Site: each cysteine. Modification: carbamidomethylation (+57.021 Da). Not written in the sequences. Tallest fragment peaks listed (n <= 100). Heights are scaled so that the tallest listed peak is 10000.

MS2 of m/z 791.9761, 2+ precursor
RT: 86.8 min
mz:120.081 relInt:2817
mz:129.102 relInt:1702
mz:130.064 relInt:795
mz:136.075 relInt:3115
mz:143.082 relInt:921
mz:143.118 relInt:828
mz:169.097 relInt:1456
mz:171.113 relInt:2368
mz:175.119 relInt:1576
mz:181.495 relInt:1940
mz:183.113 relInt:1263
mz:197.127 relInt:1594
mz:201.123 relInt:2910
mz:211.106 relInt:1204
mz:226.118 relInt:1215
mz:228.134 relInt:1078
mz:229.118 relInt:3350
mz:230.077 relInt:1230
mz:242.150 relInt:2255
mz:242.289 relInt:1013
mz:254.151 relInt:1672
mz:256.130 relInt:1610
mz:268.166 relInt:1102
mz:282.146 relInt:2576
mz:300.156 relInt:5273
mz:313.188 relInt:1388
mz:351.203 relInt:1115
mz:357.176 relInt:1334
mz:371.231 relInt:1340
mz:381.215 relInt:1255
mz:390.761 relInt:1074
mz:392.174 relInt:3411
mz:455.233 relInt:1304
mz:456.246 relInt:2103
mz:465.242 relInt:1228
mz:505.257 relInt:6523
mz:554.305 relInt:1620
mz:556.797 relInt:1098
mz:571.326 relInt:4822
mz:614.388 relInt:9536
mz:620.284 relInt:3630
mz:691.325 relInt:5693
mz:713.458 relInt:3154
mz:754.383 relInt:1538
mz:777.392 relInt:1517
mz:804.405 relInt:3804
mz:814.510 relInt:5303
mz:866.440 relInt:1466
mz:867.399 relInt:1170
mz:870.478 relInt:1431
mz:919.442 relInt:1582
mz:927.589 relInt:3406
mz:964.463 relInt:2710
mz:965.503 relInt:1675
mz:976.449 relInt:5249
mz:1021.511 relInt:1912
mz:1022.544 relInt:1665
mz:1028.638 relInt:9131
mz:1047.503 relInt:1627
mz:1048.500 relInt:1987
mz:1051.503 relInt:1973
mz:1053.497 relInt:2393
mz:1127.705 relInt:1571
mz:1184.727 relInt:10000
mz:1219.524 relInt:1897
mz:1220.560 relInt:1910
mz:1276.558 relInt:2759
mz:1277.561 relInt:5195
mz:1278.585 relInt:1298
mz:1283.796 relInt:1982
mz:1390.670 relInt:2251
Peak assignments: 129.102 (y1-H2O+) | 201.123 (a2+) | 211.106 (b2-H2O+) | 228.134 (internal AVG) | 229.118 (b2+) | 256.130 (internal PAS) | 268.166 (internal VPA) | 282.146 (b3-H2O+) | 300.156 (b3+) | 371.231 (internal GVTL) | 381.215 (b4-H2O+) | 456.246 (b5+) | 614.388 (y6+) | 713.458 (y7+) | 814.510 (y8+) | 927.589 (y9+) | 1028.638 (y10+) | 1127.705 (y11+) | 1184.727 (y12+) | 1283.796 (y13+)
Plausible peptides:
- EVAVGVTLTVPASIVK (prob. 0.99)
Modifications: none | Elemental formula: C72H127N17O22 | Monoisotopic mass: 1581.9342 Da | Error: +2.2 ppm | Bond coverage: 9 of 15 | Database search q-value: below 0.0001 | Protein: SAG-related sequence SRS44 (SRS44, S8EZL1) | Precursor neutral mass: 1581.938 Da | Residues whose order the peaks leave open: E1-V2, P11-K16

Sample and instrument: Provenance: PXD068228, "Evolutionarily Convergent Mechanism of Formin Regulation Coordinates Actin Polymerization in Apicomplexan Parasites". Organism of origin: Toxoplasma gondii ME49. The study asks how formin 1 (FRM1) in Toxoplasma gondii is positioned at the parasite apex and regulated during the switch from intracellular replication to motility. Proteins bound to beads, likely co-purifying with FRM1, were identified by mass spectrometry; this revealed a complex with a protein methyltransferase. The sample: strain: ME49; extract: in-gel tryptic digest. The peptides come from proteins digested with trypsin. Measured on Orbitrap Eclipse.